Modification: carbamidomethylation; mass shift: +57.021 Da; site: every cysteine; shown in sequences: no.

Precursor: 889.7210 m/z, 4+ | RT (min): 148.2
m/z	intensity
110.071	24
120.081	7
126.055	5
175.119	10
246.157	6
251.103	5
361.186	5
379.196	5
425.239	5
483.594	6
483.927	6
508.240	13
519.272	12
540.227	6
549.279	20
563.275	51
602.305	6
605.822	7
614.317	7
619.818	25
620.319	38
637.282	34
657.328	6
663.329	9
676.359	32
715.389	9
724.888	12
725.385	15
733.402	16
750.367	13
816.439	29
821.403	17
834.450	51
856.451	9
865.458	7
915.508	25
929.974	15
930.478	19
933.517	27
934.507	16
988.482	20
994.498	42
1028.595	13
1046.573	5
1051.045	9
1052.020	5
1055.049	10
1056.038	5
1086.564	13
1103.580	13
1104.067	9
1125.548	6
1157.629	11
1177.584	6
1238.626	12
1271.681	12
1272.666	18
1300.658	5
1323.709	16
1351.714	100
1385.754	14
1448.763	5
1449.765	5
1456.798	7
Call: SGNTFRPEVHLLPPPSEELALNELVT[-18.0106]LTCLAR
Est. probability: 50%
Lower-ranked matches: SGNTFRPEVHLLPPPSEELALNE[-18.0106]LVTLTCLAR, 20%
Too few site-determining ions to place the modification firmly.
Precursor neutral mass: 3554.855 Da
Identified fragments (top candidate):
y1 175.12
y2 246.16
y4 519.27
y5 620.32
y6 733.40
y7 816.44
y8 915.51
y9 1028.60
y10 1157.63
y11 1271.68
b6 663.33
b9 988.48
b10 1125.55
b10^2 563.28
b11 1238.63
b11^2 619.82
b12 1351.71
b12^2 676.36
b13 1448.76
b13^2 724.89
b13^3 483.59
b16^2 865.46
b17^2 929.97
b18^2 994.50
b19^2 1051.05
b20^2 1086.56
y5-18 602.31
y6-18 715.39
b16-18^2 856.45
a12 1323.71
int. PPPS 379.20
int. ELVT[-18.0106] 425.24
int. PPPSE 508.24
int. PPSEE 540.23
int. PPPSEE 637.28
imm. H 110.07
imm. F 120.08
b13^3 13C 483.93
b13^2 13C 725.39
b17^2 13C 930.48
b13 13C 1449.77

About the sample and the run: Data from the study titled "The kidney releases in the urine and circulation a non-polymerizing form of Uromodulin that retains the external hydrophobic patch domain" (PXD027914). The sample was taken from Homo sapiens. Protease used: trypsin. Fragmented using HCD.